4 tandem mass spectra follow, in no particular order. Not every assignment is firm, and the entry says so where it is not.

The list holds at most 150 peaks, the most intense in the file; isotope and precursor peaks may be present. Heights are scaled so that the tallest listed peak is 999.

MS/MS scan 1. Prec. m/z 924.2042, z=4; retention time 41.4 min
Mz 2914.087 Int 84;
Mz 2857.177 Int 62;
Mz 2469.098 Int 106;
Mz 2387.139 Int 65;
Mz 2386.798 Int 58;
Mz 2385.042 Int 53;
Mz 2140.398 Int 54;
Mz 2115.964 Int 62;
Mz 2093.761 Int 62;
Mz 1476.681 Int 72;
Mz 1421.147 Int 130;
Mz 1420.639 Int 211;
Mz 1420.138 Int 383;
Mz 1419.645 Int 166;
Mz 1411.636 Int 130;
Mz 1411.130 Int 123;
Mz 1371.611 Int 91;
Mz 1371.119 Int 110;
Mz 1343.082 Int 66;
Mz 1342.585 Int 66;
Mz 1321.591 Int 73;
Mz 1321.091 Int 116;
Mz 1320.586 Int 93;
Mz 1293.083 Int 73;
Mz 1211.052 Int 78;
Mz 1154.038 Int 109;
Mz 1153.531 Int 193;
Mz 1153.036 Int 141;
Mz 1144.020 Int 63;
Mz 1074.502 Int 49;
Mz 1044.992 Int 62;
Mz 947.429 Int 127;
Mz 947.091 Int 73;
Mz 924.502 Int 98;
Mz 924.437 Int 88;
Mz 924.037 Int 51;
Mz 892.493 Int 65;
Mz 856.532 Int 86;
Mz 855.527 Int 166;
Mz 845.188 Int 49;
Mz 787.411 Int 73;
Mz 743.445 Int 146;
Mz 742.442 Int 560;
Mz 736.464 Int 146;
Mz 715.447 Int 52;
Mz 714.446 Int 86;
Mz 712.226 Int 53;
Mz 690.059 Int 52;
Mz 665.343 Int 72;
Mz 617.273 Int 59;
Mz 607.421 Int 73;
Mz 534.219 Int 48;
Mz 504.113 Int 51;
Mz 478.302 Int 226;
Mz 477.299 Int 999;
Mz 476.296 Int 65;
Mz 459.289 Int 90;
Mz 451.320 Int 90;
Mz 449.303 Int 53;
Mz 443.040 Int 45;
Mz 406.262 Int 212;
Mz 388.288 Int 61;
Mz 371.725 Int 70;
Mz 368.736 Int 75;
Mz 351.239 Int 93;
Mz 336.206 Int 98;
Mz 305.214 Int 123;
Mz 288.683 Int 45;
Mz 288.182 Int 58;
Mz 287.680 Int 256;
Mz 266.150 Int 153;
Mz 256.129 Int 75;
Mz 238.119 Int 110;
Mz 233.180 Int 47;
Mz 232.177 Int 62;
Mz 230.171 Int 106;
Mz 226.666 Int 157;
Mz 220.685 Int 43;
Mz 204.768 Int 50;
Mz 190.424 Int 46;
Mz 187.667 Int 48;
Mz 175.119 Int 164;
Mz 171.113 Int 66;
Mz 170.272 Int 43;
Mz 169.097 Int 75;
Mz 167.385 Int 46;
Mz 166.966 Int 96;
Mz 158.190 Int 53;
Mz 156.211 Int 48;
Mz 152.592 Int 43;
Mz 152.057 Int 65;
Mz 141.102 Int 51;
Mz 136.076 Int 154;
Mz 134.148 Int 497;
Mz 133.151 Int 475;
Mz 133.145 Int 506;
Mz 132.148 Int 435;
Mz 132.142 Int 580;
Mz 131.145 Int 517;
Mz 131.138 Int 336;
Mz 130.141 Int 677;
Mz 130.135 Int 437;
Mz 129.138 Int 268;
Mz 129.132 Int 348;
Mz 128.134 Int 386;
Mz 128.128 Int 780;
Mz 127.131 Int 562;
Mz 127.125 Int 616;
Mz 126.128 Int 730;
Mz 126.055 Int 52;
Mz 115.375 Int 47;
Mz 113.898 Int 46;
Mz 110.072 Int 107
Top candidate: (tmtpro)-TAPPALPTGYDSEEEEESRPMSYDEK(tmtpro)R via the M+1 peak
How sure: 90%
Could also be: nothing close
Annotation: tag reporter 126.128, tag reporter 127.125, tag reporter 127.131, tag reporter 128.128, tag reporter 128.134, tag reporter 129.132, tag reporter 129.138, tag reporter 130.135, tag reporter 130.141, tag reporter 131.138, tag reporter 131.145, tag reporter 132.142, tag reporter 132.148, tag reporter 133.145, tag reporter 133.151, tag reporter 134.148, immonium Y 136.076, internal AP-CO 141.102, internal AP 169.097, y1 175.119, internal PTG-H2O 238.119, internal PTG 256.129, internal APP 266.150, intact tag 305.214, y3++ 368.736, b1 406.262, a2 449.303, b2-H2O 459.289, b2 477.299, b2 M+1 478.302, internal PTGYD 534.219, y2 607.421, y8++ 665.343, a5 714.446, a5 M+1 715.447, y3 736.464, b5 742.442, b5 M+1 743.445, b6 855.527, b6 M+1 856.532, y14++ 1044.992, y16-H2O++ 1144.020, y16++ 1153.036, y16++ M+1 1153.531, y16++ M+2 1154.038, y19++ 1320.586, y19++ M+1 1321.091, y19++ M+2 1321.591, y20++ 1371.119, y20++ M+1 1371.611, y21-NH3++ 1411.130, y21-NH3++ M+1 1411.636, y21++ 1419.645, y21++ M+1 1420.138, y21++ M+2 1420.639, y21++ M+3 1421.147

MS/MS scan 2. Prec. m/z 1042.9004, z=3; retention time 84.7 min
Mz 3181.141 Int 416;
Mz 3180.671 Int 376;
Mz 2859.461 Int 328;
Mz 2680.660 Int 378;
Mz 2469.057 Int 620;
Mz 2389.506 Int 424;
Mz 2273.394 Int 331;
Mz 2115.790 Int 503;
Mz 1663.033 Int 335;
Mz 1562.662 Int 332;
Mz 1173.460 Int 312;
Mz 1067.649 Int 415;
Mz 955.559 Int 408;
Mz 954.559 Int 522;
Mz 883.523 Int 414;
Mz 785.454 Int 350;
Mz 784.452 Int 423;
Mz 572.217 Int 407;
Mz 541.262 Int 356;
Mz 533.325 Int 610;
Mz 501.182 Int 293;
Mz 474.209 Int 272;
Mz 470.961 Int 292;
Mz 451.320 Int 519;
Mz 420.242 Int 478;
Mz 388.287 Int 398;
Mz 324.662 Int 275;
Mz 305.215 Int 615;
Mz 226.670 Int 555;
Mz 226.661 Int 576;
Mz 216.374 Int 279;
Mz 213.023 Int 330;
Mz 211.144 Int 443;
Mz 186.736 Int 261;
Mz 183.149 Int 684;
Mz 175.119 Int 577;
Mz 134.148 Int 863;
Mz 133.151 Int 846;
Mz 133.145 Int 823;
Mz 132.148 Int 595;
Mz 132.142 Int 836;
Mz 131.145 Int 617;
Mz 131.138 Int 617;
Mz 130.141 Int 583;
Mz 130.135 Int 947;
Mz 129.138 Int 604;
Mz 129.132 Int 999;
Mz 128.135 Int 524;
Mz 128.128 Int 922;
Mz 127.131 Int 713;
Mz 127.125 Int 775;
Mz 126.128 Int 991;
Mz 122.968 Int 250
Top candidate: (tmtpro)-DLPPGVALPLESNLAFMN(deam)GVSFTK(tmtpro)
How sure: 60%
Could also be: (tmtpro)-DLPPGVALPLESN(deam)LAFMNGVSFTK(tmtpro), probability 25%; (tmtpro)-DLPPGVALPLESNLAFMNGVSFTK(tmtpro) via the M+1 peak, probability 5%
Annotation, assuming the first: tag reporter 126.128, tag reporter 127.125, tag reporter 127.131, tag reporter 128.128, tag reporter 128.135, tag reporter 129.132, tag reporter 129.138, tag reporter 130.135, tag reporter 130.141, tag reporter 131.138, tag reporter 131.145, tag reporter 132.142, tag reporter 132.148, tag reporter 133.145, tag reporter 133.151, tag reporter 134.148, intact tag 305.215, b1 420.242, y1 451.320, b2 533.325, internal PLESN 541.262, b5 784.452, b5 M+1 785.454, b6 883.523, b7 954.559, b7 M+1 955.559, b8 1067.649

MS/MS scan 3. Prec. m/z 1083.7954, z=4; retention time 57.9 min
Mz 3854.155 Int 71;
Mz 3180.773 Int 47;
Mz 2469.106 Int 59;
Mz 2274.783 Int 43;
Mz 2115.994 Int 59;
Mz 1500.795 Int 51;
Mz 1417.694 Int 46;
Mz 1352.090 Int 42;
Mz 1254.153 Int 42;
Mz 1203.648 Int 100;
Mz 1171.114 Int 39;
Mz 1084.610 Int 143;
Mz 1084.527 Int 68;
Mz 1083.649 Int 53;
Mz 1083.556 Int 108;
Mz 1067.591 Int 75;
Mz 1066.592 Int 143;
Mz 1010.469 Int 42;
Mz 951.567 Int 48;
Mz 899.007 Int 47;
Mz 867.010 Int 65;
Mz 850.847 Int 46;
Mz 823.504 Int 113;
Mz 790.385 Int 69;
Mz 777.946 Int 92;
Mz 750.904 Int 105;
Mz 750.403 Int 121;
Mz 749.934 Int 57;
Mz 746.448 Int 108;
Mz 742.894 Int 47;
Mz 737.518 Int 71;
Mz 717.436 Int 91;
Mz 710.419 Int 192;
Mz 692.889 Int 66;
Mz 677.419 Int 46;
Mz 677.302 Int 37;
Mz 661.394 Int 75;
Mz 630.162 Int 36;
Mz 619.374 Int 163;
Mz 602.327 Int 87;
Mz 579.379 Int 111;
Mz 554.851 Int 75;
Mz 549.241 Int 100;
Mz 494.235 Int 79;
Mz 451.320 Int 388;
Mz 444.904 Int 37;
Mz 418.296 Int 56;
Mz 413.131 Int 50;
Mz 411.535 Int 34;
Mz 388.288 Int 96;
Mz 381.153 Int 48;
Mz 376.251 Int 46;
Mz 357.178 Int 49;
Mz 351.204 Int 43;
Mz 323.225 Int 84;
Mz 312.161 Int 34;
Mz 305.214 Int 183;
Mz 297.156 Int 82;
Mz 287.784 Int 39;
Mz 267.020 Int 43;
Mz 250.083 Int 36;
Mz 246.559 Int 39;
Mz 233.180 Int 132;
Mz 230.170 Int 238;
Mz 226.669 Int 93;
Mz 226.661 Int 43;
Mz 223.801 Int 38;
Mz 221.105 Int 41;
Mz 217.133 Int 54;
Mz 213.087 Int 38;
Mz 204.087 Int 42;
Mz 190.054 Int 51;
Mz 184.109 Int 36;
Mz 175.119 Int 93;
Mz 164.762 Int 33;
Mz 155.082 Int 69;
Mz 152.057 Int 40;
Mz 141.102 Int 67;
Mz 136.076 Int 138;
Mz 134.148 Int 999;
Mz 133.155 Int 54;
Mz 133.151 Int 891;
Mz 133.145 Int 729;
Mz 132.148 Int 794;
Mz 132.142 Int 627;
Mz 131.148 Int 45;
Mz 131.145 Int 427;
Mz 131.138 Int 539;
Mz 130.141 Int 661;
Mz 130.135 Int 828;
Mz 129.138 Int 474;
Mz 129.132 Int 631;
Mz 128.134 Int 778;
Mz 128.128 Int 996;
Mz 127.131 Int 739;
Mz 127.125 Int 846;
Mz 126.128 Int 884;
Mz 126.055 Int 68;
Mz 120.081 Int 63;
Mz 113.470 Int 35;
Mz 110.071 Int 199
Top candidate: (tmtpro)-K(tmtpro)VTGNEM(ox)LGLEEGDLEDDFDPAQHDQLMQK(tmtpro) via the M+1 peak
How sure: 90%
Could also be: nothing close
Annotation: immonium H 110.071, immonium F 120.081, tag reporter 126.128, tag reporter 127.125, tag reporter 127.131, tag reporter 128.128, tag reporter 128.134, tag reporter 129.132, tag reporter 129.138, tag reporter 130.135, tag reporter 130.141, tag reporter 131.138, tag reporter 131.145, tag reporter 131.148, tag reporter 132.142, tag reporter 132.148, tag reporter 133.145, tag reporter 133.151, tag reporter 133.155, tag reporter 134.148, internal PAQ 297.156, intact tag 305.214, internal DQL 357.178, internal QHD 381.153, y1 451.320, internal HDQL 494.235, internal PAQHD 549.241, b5++ 554.851, y2 579.379, y7++ 602.327, b6++ 619.374, internal PAQHDQ 677.302, b7++ 692.889, y3 710.419, b1 737.518, y10++ 750.403, y10++ M+1 750.904, b9++ 777.946, y4 823.504, b11++ 899.007, y5 951.567, y6 1066.592, y6 M+1 1067.591, y7 1203.648

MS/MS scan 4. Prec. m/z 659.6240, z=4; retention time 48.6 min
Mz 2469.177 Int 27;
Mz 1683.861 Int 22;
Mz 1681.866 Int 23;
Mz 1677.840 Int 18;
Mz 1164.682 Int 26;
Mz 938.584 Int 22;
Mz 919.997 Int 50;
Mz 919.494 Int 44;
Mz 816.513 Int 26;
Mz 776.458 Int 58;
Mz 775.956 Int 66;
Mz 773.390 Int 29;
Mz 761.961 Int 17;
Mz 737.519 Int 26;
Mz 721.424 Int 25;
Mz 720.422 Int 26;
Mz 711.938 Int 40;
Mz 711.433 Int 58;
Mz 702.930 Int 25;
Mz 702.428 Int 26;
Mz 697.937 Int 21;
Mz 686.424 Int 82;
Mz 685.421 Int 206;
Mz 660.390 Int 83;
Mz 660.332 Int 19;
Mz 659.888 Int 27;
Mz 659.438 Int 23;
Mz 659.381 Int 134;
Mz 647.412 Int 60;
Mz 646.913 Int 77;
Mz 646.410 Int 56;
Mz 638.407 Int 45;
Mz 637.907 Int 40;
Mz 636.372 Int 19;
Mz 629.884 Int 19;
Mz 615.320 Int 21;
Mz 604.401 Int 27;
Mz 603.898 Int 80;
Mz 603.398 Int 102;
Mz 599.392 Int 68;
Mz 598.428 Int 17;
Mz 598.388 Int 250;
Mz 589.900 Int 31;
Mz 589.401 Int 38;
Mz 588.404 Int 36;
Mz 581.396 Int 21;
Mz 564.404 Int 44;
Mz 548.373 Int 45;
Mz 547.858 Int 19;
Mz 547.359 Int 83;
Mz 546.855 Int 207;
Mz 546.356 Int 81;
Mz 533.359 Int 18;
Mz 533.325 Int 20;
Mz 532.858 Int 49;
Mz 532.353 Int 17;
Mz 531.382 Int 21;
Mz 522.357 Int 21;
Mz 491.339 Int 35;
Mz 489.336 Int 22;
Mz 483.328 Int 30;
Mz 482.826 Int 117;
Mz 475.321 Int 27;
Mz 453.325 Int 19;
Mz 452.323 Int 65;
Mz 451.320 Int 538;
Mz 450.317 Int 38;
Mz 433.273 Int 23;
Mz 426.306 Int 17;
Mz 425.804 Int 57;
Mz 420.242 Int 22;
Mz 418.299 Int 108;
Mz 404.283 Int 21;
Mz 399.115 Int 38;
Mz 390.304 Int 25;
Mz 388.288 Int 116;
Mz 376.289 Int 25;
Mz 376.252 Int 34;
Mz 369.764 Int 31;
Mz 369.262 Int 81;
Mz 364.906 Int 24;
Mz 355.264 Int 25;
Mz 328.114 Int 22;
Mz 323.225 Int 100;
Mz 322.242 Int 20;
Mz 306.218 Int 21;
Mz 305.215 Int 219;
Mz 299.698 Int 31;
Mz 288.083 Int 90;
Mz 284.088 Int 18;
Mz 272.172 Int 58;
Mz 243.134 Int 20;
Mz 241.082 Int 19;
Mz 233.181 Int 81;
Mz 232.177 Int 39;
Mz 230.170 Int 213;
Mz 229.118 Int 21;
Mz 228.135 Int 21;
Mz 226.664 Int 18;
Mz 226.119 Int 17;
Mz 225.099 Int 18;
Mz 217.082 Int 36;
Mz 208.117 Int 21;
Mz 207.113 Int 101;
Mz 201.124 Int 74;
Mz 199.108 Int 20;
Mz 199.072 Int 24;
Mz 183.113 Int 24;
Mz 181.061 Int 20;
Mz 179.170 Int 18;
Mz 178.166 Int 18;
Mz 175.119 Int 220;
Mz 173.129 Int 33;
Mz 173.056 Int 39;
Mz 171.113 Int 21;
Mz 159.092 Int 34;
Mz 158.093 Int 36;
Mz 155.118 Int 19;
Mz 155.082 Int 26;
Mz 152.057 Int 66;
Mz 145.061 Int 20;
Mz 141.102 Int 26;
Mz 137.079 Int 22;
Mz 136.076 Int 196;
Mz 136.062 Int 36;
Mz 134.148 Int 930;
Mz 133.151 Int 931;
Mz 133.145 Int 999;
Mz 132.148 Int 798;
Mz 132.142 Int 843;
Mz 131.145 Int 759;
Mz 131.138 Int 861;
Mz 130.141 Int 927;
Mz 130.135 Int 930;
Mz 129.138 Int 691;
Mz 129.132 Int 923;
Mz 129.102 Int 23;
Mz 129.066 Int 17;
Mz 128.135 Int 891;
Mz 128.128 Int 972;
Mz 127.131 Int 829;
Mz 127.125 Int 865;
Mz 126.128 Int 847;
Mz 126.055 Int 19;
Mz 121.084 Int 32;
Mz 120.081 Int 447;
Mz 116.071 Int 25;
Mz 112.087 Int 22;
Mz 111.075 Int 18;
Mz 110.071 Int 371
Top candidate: (tmtpro)-K(tmtpro)INQLSEEN(deam)GDLSFK(tmtpro)
How sure: 90%
Could also be: nothing close
Annotation: immonium F 120.081, immonium F M+1 121.084, tag reporter 126.128, tag reporter 127.125, tag reporter 127.131, tag reporter 128.128, tag reporter 128.135, tag reporter 129.132, tag reporter 129.138, tag reporter 130.135, tag reporter 130.141, tag reporter 131.138, tag reporter 131.145, tag reporter 132.142, tag reporter 132.148, tag reporter 133.145, tag reporter 133.151, tag reporter 134.148, internal N(deam)GD 288.083, y2++ 299.698, intact tag 305.215, intact tag M+1 306.218, b1++ 369.262, b1++ M+1 369.764, b2++ 425.804, b2++ M+1 426.306, y1 451.320, y1 M+1 452.323, y1 M+2 453.325, b3++ 482.826, b3++ M+1 483.328, b4++ 546.855, b4++ M+1 547.359, b4++ M+2 547.858, y2 598.388, y2 M+1 599.392, b5++ 603.398, b5++ M+1 603.898, b5++ M+2 604.401, b6-H2O++ 637.907, b6-H2O++ M+1 638.407, b6++ 646.913, b6++ M+1 647.412, y3 685.421, y3 M+1 686.424, b7-H2O++ 702.428, b7-H2O++ M+1 702.930, b7++ 711.433, b7++ M+1 711.938, b1 737.519, b8++ 775.956, b8++ M+1 776.458, b11++ 919.494, b11++ M+1 919.997

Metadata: The specimen is from Homo sapiens. Conditions of this sample: strain: LNCaP; material: nuclear lysate. Protease used: trypsin. Instrument used: Orbitrap Exploris 480. Fragmentation used: HCD.